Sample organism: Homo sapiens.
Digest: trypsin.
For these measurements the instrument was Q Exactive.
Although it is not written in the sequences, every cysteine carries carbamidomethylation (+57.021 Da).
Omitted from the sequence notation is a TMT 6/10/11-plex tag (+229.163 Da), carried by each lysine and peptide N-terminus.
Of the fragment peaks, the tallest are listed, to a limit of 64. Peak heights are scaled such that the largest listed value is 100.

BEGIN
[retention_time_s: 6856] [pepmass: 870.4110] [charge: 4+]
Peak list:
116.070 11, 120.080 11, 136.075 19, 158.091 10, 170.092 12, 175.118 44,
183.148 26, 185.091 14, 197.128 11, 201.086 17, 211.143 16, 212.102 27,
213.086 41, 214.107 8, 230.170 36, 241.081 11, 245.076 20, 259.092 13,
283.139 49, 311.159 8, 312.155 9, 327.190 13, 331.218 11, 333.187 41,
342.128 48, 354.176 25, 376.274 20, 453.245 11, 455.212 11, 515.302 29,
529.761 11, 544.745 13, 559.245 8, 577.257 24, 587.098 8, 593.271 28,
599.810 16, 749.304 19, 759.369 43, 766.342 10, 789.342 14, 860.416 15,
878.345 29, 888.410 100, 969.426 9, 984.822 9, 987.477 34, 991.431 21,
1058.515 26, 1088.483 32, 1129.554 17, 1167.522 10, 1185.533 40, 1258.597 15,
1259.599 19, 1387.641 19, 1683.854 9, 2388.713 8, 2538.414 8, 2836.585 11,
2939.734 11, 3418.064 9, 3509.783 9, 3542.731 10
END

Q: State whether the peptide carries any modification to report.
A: Nope.

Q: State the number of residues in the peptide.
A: Peptide length = 31 residues.

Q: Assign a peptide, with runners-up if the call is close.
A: GIDEDEVAAEEPNAAVPDEIPPLEGDEDASR
Match confidence: 0.99

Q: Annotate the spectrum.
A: 888.410 = b6, 283.139 = int. PNA, 342.128 = int. PDE, 175.118 = y1, 759.369 = b5, 213.086 = int. PD, 333.187 = y3, 1185.533 = y11, 230.170 = tag ion, 987.477 = b7, 1088.483 = y10, 878.345 = y8, 515.302 = b3, 593.271 = y11(2+), 212.102 = int. PN, 1058.515 = b8, 183.148 = int. IP-CO, 354.176 = int. PNAA, 577.257 = y5, 991.431 = y9, 245.076 = int. DE, 749.304 = y7, 1259.599 = b10+i, 1387.641 = b11, 201.086 = int. AE, 1129.554 = b9, 211.143 = int. IP, 860.416 = a6, 1258.597 = b10, 185.091 = int. PD-CO, 259.092 = int. EE, 544.745 = y10(2+), 455.212 = int. PDEI, 453.245 = int. PNAAV, 241.081 = int. EE-H2O, 197.128 = int. VP, 158.091 = y1-NH3, 1167.522 = y11-H2O, 312.155 = int. VPD, 559.245 = y5-H2O

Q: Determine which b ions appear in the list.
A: b3, b5, b6, b7, b8, b9, b10 and b11.